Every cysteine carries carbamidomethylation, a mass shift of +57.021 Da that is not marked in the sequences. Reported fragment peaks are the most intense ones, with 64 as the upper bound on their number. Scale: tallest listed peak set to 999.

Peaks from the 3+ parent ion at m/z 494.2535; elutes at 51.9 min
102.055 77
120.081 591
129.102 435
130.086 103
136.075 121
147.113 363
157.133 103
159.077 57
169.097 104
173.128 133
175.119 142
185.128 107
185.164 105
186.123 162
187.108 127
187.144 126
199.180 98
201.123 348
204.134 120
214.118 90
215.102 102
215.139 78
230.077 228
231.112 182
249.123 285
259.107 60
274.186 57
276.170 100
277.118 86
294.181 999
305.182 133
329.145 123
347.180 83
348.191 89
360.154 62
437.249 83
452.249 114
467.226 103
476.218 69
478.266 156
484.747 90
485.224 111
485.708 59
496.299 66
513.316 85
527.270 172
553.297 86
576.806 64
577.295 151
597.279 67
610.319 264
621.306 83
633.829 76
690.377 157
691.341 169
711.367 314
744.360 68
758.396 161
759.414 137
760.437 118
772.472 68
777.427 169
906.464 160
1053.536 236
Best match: VDNVFEGNKPSFK
Reliability: almost certain, 99%
Other contenders: none found
Mods: none | Elemental formula: C67H101N17O21 | Monoisotopic mass: 1479.7358 Da | Share of listed intensity explained: 44% | Bond coverage: 9 of 12 | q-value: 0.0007 | Cleavage: one end was not made by the enzyme
Fragment assignments: {"E immonium": 102.055, "F immonium": 120.081, "y1-H2O": 129.102, "y1-NH3": 130.086, "y1": 147.113, "a2": 187.108, "b2": 215.102, "y2-H2O": 276.170, "y2": 294.181, "b3": 329.145, "y4": 478.266, "y9²⁺": 527.270, "y10²⁺": 576.806, "y11²⁺": 633.829, "y12²⁺": 691.341, "y7-H2O": 759.414, "y7": 777.427, "y8": 906.464, "y9": 1053.536}

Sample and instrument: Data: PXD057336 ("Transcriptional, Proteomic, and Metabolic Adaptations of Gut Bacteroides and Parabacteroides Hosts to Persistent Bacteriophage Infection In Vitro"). The sample was digested using trypsin. Measured on Orbitrap Exploris 480 (HCD).